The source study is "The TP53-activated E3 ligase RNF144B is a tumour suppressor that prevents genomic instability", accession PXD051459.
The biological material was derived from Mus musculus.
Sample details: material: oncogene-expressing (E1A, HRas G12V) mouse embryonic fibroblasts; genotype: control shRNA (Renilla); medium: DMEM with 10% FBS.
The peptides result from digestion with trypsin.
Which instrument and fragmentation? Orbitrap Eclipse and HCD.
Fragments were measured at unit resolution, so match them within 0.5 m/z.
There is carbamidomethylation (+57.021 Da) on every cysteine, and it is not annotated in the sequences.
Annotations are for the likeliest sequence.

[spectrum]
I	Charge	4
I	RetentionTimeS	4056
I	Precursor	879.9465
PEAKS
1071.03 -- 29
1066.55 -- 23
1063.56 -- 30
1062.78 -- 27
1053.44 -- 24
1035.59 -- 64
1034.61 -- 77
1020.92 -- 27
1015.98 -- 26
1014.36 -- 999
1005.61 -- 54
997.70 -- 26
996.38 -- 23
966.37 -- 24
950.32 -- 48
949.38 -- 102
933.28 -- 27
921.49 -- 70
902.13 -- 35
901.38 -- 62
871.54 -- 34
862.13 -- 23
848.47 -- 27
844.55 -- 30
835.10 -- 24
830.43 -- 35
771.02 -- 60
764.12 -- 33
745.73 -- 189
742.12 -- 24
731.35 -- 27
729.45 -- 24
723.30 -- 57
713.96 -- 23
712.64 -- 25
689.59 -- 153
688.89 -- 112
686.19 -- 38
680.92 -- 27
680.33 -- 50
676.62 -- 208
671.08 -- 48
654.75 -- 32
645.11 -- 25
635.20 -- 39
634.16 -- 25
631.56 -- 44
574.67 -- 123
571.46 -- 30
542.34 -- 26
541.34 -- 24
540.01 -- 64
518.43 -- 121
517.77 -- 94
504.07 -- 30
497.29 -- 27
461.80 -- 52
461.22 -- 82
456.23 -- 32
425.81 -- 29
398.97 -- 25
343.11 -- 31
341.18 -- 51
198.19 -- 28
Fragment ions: 341.18 y3, 497.29 y4, 901.38 y15²⁺, 1014.36 y17²⁺, 676.62 y17³⁺, 1071.03 y18²⁺, 921.49 b9, 461.22 b9²⁺, 1034.61 b10, 517.77 b10²⁺, 574.67 b11²⁺, 688.89 b13²⁺, 745.73 b14²⁺, 949.38 y25-H2O³⁺, 198.19 a2, 1035.59 b10 M+1
Candidate: KPGYHAPVALLNDIPQ(+0.98)STEQYDPFAEHRPPK (prob. 0.40); KPGYHAPVALLNDIPQSTEQ(+0.98)YDPFAEHRPPK (prob. 0.15); KPGYHAPVALLN(+0.98)DIPQSTEQYDPFAEHRPPK (prob. 0.10); KPGYHAPVALLNDIPQSTEQYDPFAEHR(+0.98)PPK (prob. 0.10); anything else (prob. 0.25)
The doubt is over which residue is modified.
Neutral mass: 3515.757 Da